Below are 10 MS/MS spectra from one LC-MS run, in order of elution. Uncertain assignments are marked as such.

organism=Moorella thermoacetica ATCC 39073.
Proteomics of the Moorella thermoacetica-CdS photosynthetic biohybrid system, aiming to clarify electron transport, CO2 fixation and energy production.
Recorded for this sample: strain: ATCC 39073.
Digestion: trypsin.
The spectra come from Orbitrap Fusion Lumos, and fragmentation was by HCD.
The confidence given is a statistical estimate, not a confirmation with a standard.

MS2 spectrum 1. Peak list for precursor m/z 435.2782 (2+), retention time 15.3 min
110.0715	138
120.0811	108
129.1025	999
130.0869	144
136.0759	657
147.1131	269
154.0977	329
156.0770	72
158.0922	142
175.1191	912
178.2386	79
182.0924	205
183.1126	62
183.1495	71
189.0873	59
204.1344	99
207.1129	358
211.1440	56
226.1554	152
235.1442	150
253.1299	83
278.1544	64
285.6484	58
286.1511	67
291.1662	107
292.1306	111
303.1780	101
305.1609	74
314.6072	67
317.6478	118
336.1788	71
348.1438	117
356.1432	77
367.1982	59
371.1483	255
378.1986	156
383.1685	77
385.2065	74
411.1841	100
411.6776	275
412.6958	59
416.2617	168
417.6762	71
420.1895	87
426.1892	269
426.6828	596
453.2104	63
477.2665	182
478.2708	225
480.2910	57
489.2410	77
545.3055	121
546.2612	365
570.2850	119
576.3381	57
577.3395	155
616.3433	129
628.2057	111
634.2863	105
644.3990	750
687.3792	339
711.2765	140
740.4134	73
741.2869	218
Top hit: none found

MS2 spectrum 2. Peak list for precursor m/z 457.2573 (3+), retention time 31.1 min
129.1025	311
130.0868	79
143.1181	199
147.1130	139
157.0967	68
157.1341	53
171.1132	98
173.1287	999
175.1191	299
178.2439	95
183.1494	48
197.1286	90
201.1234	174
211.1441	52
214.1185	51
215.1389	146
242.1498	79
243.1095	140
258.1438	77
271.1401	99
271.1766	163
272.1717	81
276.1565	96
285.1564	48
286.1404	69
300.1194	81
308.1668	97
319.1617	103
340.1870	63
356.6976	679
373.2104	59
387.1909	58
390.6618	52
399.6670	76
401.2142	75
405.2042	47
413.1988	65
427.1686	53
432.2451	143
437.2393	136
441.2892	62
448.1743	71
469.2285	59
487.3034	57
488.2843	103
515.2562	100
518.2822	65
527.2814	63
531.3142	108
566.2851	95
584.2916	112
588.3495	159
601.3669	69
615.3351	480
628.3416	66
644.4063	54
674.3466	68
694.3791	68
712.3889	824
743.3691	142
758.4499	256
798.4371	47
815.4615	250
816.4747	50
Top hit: KVPSDIEIAQAAK (confidence 50%)
Peak labels: 129.1025 -> y1-H2O, 130.0868 -> y1-NH3, 147.1130 -> y1, 201.1234 -> y2-NH3, 211.1441 -> b2-NH3, 271.1401 -> internal-AQA, 271.1766 -> y3-H2O, 300.1194 -> internal-PSD, 356.6976 -> y7-H2O(2+), 488.2843 -> y5, 527.2814 -> b5, 601.3669 -> y6, 712.3889 -> y7-H2O

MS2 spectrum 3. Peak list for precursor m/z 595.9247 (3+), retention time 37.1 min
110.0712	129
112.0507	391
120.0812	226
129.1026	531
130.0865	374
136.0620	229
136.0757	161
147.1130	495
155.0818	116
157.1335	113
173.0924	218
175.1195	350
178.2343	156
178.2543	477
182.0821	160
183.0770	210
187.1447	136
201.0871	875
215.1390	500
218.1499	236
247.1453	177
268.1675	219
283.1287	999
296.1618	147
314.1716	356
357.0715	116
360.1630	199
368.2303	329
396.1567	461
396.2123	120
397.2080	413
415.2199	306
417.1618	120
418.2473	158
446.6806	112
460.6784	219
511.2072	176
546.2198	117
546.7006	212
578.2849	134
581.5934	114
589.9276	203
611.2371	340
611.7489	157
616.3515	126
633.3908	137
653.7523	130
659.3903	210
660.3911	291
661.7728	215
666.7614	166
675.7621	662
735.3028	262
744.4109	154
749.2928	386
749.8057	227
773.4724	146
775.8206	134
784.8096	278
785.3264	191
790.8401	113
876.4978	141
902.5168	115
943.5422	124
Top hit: STQLHADETAEEFAAK and a calcium ion in place of two protons (+37.947 Da), position not fixed by the fragments (confidence 90%)
Peak labels: 110.0712 -> imm. H, 120.0812 -> imm. F, 129.1026 -> y1-H2O, 130.0865 -> y1-NH3, 147.1130 -> y1, 218.1499 -> y2, 396.1567 -> b7(2+), 418.2473 -> y4-H2O, 460.6784 -> b8(2+), 511.2072 -> b9(2+), 589.9276 -> precursor-H2O(3+), 611.2371 -> b11(2+), 666.7614 -> b12-H2O(2+), 675.7621 -> b12(2+), 735.3028 -> y13(2+), 749.2928 -> b13(2+), 775.8206 -> b14-H2O(2+), 784.8096 -> b14(2+), 790.8401 -> y14-NH3(2+)

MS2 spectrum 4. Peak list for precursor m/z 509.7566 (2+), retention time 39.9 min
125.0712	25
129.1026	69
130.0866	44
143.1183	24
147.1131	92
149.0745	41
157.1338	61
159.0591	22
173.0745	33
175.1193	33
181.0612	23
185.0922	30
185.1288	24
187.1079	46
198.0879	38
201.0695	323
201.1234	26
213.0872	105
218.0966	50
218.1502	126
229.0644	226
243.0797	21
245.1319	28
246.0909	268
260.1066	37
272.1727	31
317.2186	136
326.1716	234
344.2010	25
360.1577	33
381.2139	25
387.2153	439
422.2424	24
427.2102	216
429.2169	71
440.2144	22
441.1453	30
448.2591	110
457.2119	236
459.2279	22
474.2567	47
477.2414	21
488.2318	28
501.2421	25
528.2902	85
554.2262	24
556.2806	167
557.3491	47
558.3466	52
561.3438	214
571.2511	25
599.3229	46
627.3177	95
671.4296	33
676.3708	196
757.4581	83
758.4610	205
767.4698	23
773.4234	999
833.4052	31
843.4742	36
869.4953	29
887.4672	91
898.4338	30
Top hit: MNPDLMVAK (confidence 99%)
Modifications: none; Explained intensity: 69%; Specificity: one end was not made by the enzyme; Order not fixed by the main ion series: none
Peak labels: 129.1026 -> y1-H2O, 130.0866 -> y1-NH3, 147.1131 -> y1, 185.0922 -> internal-PD-CO, 201.1234 -> y2-NH3, 213.0872 -> internal-PD, 218.0966 -> a2, 218.1502 -> y2, 229.0644 -> b2-NH3, 245.1319 -> internal-LM, 246.0909 -> b2, 317.2186 -> y3, 326.1716 -> internal-PDL, 344.2010 -> internal-LMV, 360.1577 -> internal-DLM, 387.2153 -> y7(2+), 440.2144 -> internal-NPDL, 441.1453 -> b4-NH3, 448.2591 -> y4, 457.2119 -> internal-PDLM, 459.2279 -> internal-DLMV, 501.2421 -> precursor-NH3(2+), 554.2262 -> b5-NH3, 556.2806 -> internal-PDLMV, 561.3438 -> y5, 571.2511 -> b5, 627.3177 -> internal-PDLMVA, 676.3708 -> y6, 773.4234 -> y7, 887.4672 -> y8

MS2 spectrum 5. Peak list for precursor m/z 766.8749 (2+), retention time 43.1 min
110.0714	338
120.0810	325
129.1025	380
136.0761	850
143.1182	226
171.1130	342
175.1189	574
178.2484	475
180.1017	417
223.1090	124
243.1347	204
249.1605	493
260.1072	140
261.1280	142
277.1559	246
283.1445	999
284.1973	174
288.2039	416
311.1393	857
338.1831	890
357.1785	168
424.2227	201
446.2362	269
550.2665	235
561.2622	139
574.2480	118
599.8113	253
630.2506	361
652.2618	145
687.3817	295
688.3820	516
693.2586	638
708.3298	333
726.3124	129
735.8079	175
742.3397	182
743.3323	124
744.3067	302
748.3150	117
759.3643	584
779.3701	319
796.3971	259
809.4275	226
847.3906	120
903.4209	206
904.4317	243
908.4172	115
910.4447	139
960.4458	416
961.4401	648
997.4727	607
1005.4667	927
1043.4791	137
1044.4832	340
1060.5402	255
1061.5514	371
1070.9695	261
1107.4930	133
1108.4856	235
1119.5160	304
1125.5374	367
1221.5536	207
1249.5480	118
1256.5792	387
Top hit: AVLENPEAGTPDYR picked at isotope +1 (confidence 99%)
Modifications: none; Explained intensity: 26%; Species: Moorella thermoacetica; Order not fixed by the main ion series: A1-V2, G9-T10, P11-D12
Peak labels: 136.0761 -> imm. Y, 143.1182 -> a2, 171.1130 -> b2, 175.1189 -> y1, 284.1973 -> b3, 338.1831 -> y2, 357.1785 -> internal-LEN, 550.2665 -> y4, 708.3298 -> y6, 779.3701 -> y7, 908.4172 -> y8, 1005.4667 -> y9, 1119.5160 -> y10

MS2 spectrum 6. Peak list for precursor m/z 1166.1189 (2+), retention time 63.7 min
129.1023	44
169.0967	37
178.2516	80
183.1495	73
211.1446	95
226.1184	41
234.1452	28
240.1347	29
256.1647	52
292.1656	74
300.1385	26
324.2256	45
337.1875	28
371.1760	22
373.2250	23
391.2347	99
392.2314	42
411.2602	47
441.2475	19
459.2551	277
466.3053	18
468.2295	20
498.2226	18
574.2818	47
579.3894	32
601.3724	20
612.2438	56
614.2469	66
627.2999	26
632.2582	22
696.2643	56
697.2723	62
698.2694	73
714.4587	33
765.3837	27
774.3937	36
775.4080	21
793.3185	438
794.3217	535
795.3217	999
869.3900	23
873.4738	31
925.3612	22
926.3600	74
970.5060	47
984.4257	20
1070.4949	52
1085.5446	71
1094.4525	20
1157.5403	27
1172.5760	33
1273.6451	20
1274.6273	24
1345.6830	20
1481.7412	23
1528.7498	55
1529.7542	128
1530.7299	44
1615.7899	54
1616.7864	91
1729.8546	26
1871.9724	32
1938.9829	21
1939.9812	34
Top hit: YKVPIISPSATSPDVTVDPQSK picked at isotope +2 (confidence 99%)
Modifications: none; Explained intensity: 26%; Order not fixed by the main ion series: Y1-K2, P4-I5, P8-A10, P13-D14, T16-V17, P19-Q20, S21-K22
Peak labels: 129.1023 -> y1-H2O, 234.1452 -> y2, 292.1656 -> b2, 373.2250 -> b3-H2O, 391.2347 -> b3, 441.2475 -> y4-H2O, 459.2551 -> y4, 574.2818 -> y5, 601.3724 -> b5, 714.4587 -> b6, 774.3937 -> y7, 873.4738 -> y8, 1085.5446 -> y10, 1172.5760 -> y11, 1273.6451 -> y12, 1528.7498 -> y15, 1529.7542 -> y15+i, 1615.7899 -> y16, 1616.7864 -> y16+i, 1938.9829 -> y19, 1939.9812 -> y19+i

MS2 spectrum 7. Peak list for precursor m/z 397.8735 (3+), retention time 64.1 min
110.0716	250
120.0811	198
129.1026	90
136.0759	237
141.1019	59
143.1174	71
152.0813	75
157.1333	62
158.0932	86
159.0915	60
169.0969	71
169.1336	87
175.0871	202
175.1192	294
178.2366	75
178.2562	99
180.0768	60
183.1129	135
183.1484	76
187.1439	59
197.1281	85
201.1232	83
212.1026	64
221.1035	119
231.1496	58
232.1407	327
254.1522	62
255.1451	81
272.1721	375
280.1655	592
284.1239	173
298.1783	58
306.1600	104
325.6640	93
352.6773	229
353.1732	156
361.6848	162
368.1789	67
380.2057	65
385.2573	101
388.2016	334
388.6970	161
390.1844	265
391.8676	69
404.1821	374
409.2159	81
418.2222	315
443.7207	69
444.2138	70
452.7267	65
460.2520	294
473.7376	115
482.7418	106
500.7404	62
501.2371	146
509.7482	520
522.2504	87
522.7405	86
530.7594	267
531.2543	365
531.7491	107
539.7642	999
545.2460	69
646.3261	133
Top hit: INEVLAEIPR and a calcium ion in place of two protons (+37.947 Da), position not fixed by the fragments (confidence 90%)
Peak labels: 158.0932 -> y1-NH3, 175.1192 -> y1, 255.1451 -> y2-NH3, 272.1721 -> y2, 385.2573 -> y3, 391.8676 -> precursor-H2O(3+), 409.2159 -> y7-H2O(2+), 418.2222 -> y7(2+), 473.7376 -> y8-H2O(2+), 482.7418 -> y8(2+), 530.7594 -> y9-H2O(2+), 531.2543 -> y9-NH3(2+), 539.7642 -> y9(2+)

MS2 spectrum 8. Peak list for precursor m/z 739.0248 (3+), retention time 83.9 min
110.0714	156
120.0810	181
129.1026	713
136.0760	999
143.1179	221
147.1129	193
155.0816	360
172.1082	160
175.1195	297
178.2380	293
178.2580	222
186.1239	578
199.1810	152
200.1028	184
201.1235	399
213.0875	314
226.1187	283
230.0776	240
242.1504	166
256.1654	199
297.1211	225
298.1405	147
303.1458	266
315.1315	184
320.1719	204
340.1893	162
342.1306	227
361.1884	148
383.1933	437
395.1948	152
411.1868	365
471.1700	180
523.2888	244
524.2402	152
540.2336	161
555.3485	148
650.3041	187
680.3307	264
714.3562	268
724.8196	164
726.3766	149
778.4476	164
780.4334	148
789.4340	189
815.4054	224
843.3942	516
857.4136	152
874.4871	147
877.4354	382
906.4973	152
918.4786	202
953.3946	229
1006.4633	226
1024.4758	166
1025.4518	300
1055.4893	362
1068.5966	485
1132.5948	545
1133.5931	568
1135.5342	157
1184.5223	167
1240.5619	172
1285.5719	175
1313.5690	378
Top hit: no confident match

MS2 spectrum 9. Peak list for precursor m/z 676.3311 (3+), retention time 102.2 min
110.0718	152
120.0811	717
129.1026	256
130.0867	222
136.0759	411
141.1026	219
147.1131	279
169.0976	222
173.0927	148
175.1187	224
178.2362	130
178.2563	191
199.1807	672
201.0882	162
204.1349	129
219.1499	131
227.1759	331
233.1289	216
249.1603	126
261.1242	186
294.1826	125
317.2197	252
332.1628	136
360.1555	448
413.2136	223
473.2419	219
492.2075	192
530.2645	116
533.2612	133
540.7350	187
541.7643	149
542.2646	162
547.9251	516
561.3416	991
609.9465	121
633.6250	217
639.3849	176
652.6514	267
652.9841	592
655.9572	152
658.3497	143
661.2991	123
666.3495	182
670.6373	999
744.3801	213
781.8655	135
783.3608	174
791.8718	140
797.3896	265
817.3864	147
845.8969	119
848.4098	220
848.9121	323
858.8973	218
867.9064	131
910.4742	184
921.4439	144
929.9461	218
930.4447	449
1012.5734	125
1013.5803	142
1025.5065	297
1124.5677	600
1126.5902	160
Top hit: none found

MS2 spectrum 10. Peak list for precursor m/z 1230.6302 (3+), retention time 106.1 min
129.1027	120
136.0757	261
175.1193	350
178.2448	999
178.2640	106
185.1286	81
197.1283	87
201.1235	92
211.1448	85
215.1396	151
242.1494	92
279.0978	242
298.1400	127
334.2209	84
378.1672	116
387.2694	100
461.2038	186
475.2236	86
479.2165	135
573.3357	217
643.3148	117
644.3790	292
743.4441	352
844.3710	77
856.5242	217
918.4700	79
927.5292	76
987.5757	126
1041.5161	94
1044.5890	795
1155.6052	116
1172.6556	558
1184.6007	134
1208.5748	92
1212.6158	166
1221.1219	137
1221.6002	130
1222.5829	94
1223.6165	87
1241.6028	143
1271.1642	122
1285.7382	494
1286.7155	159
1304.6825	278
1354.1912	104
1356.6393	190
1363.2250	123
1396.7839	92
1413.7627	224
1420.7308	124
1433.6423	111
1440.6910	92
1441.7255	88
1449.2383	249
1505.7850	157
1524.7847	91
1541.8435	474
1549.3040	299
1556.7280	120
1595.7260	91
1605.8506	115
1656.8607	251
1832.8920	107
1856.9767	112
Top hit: YDVTLSLGDAIRPGSTADSLDGAQLQGMIVAGELVR picked at isotope +1 (confidence 99%)
Modifications: none; Explained intensity: 68%; Order not fixed by the main ion series: Y1-D2, A10-I11, P13-D18, S19-L20, G22-A23, G32-E33, L34-V35
Peak labels: 136.0757 -> imm. Y, 175.1193 -> y1, 185.1286 -> internal-AI, 197.1283 -> internal-TL-H2O, 201.1235 -> internal-VT, 215.1396 -> internal-TL, 242.1494 -> internal-QL, 279.0978 -> b2, 378.1672 -> b3, 387.2694 -> y3, 461.2038 -> b4-H2O, 479.2165 -> b4, 573.3357 -> y5, 644.3790 -> y6, 743.4441 -> y7, 856.5242 -> y8, 987.5757 -> y9, 1044.5890 -> y10, 1155.6052 -> y11-NH3, 1172.6556 -> y11, 1184.6007 -> y24-NH3(2+), 1271.1642 -> y25(2+), 1285.7382 -> y12, 1304.6825 -> b12, 1354.1912 -> y27-H2O(2+), 1363.2250 -> y27(2+), 1396.7839 -> y13-NH3, 1413.7627 -> y13, 1420.7308 -> y28(2+), 1441.7255 -> b14-NH3, 1449.2383 -> y29(2+), 1505.7850 -> y30(2+), 1541.8435 -> y15, 1549.3040 -> y31(2+), 1605.8506 -> y32(2+), 1656.8607 -> y16, 1832.8920 -> b18, 1856.9767 -> y18